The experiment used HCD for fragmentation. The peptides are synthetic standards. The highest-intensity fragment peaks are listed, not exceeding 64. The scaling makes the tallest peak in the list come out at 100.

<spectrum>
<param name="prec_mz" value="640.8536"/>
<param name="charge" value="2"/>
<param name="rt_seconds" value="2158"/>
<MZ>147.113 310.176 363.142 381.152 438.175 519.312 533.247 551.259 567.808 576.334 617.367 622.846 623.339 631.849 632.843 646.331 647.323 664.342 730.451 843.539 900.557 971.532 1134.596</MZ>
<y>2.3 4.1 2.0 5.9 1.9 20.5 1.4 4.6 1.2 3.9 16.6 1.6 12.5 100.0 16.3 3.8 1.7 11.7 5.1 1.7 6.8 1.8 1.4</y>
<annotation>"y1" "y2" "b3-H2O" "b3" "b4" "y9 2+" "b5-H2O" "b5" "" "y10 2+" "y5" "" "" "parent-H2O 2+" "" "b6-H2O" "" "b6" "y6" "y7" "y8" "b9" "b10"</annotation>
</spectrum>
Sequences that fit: {"ENHGLLPPLYK": "99%"}
Modified residues: none; Formula: C60H93N15O16; Error: +0.1 ppm; Intensity explained: 85%; Stretches of unproven order: P7-L9